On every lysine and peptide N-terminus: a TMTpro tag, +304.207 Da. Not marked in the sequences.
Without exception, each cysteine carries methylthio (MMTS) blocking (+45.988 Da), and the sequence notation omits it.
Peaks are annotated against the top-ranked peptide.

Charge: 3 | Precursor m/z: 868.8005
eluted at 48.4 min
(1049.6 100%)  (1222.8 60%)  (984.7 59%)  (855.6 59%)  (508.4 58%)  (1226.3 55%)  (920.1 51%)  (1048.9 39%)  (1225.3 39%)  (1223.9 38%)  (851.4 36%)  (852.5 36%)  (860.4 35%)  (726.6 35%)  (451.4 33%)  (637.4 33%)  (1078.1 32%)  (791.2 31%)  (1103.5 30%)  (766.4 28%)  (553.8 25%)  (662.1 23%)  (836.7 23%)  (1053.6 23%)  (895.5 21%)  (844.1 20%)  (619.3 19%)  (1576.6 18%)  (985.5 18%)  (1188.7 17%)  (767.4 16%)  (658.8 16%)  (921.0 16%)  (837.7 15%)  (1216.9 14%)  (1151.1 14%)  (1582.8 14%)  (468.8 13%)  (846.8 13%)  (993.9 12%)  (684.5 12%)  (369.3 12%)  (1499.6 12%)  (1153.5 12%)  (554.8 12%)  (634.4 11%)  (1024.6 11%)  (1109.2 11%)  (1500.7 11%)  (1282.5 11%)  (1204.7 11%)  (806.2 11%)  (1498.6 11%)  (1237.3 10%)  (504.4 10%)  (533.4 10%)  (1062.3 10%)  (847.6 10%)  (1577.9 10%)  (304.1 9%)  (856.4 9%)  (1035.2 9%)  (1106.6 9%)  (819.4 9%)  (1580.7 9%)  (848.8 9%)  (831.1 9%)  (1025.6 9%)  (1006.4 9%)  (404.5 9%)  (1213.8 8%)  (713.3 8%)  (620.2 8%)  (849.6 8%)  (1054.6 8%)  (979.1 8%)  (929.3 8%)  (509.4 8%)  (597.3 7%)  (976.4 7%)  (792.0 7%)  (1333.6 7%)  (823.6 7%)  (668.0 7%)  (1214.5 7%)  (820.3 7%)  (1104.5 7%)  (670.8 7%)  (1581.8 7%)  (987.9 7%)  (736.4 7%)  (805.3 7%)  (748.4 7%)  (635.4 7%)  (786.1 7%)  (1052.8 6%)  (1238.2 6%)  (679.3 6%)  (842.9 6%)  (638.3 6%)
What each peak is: b(1)++ 369.3, y(1) 451.4, b(3)++ 468.8, b(4)++ 504.4, y(2) 508.4, y(2) iso1 509.4, b(5)++ 553.8, y(3) 637.4, y(3) iso1 638.3, b(7)++ 662.1, b(8)++ 726.6, y(4)-H2O 748.4, y(4) 766.4, y(4) iso1 767.4, b(9)++ 791.2, b(10)++ 855.6, y(5) 895.5, b(11)++ 920.1, b(12)++ 984.7, y(6) 1024.6, y(6) iso1 1025.6, b(13)++ 1048.9, b(5) 1106.6, y(7) 1153.5, y(8) 1282.5, y(10) 1498.6, y(10) iso1 1499.6
Candidate: KAQAVSEEEEEEEGK
Match confidence: 99%
Modified residues: only the fixed ones; Chemical formula: C92[13C]21H185N21[15N]6O41; Mass error: +1.9 ppm; Bond coverage: 12 of 14; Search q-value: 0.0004; Protein: ATP-dependent RNA helicase DDX24 (DDX24, Q9GZR7); Observed mass: 2603.380 Da; Order not fixed by the main ion series: A2-Q3, S6-E7

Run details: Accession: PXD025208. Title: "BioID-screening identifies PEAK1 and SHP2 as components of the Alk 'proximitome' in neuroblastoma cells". Source species: Homo sapiens. Sample conditions: strain: neuroblastoma cell line expressing inducible ALK-BirA*; material: cells; extract: streptavidin pull-down of biotinylated proteins. For digestion, trypsin was used. Acquisition details: instrument Orbitrap Fusion Lumos, fragmentation CID. Low-resolution MS/MS; allow 0.5 m/z on fragment masses.